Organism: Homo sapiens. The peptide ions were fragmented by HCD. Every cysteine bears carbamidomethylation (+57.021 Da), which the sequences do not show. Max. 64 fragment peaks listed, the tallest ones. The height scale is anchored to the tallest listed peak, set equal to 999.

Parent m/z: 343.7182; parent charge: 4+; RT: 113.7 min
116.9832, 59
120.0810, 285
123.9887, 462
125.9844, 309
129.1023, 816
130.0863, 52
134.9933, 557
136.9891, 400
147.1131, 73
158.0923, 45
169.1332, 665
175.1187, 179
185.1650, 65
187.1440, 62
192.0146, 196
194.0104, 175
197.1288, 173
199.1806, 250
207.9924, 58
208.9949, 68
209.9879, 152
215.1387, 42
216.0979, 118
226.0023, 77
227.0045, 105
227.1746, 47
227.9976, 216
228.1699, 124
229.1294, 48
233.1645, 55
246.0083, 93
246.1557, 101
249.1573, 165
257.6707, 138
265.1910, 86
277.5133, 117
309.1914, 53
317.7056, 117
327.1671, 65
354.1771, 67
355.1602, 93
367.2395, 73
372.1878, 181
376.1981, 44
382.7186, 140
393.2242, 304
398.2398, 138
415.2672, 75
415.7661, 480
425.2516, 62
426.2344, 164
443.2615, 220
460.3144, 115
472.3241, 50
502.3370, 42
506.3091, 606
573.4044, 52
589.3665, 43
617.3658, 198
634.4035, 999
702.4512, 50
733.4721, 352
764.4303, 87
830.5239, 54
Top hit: VKTNVPVKLFAR
Certainty: high, 99%
Other possibilities: none
Modified residues: none
Chemical formula: C64H110N18O15
Share of listed intensity explained: 39%
Backbone bonds with an ion: 9 of 11
Species: Homo sapiens
Order not fixed by the main ion series: V1-K2, T3-N4
Fragment ions: 175.12 [y1+], 246.16 [y2+], 393.22 [y3+], 506.31 [y4+], 634.40 [y5+], 317.71 [y5++], 733.47 [y6+], 367.24 [y6++], 830.52 [y7+], 415.77 [y7++], 277.51 [y7+++], 228.17 [b2+], 443.26 [b4+], 158.09 [y1-NH3+], 229.13 [y2-NH3+], 376.20 [y3-NH3+], 309.19 [y5-NH3++], 425.25 [b4-H2O+], 426.23 [b4-NH3+], 415.27 [a4+], 120.08 [imm(F)]